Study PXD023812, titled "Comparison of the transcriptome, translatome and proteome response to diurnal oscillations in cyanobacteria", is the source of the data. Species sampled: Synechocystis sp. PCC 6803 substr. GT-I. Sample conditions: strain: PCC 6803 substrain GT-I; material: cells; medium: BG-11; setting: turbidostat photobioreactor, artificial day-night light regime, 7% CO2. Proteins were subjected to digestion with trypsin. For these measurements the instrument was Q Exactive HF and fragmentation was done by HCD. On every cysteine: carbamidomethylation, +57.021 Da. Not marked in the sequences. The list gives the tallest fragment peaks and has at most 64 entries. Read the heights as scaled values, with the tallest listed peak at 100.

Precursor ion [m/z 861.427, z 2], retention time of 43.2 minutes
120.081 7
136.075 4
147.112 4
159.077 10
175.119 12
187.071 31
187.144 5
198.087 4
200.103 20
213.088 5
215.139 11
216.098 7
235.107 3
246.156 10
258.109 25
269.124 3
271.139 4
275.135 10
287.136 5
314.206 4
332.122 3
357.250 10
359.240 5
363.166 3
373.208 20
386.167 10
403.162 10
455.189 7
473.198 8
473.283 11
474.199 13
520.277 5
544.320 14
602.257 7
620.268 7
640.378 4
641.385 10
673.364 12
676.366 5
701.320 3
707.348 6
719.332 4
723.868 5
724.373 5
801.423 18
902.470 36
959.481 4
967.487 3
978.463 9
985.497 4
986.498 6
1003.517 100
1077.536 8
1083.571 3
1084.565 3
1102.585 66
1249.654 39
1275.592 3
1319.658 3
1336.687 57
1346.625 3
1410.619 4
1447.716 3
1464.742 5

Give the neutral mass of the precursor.
1720.839 Da; that is (m/z − 1.00728) times 2.

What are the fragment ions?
[(175.119, "y1 +R"), (246.156, "y2 +A"), (359.240, "y3 +L"), (473.283, "y4 +N"), (544.320, "y5 +A"), (673.364, "y6 +E"), (801.423, "y7 +Q"), (902.470, "y8 +T"), (1003.517, "y9 +T"), (1102.585, "y10 +V"), (1249.654, "y11 +F"), (1336.687, "y12 +S"), (1464.742, "y13 +Q"), (187.071, "b2 +DA"), (258.109, "b3 +A"), (386.167, "b4 +Q"), (473.198, "b5 +S"), (620.268, "b6 +F"), (719.332, "b7 +V"), (985.497, "y9-18"), (986.498, "y9-17"), (1084.565, "y10-18"), (1319.658, "y12-17"), (1447.716, "y13-17"), (723.868, "y13-18(2+)"), (455.189, "b5-18"), (602.257, "b6-18"), (701.320, "b7-18"), (159.077, "a2"), (198.087, "int. QS-18"), (200.103, "int. AQ"), (216.098, "int. QS"), (235.107, "int. SF"), (269.124, "int. AQS-18"), (271.139, "int. AAQ"), (287.136, "int. AQS"), (363.166, "int. QSF"), (120.081, "Imm-F"), (724.373, "y13-18(2+) iso1")]

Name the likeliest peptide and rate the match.
#1 DAAQSFVTTQEANLAR, firm
Likely co-fragmented peptide: TLVANM[Oxidation]VDGVAQGFER, 2+, precursor 861.93. Ions: b2 215.139, b3 314.206, y6 707.348, y9 978.463, y10 1077.536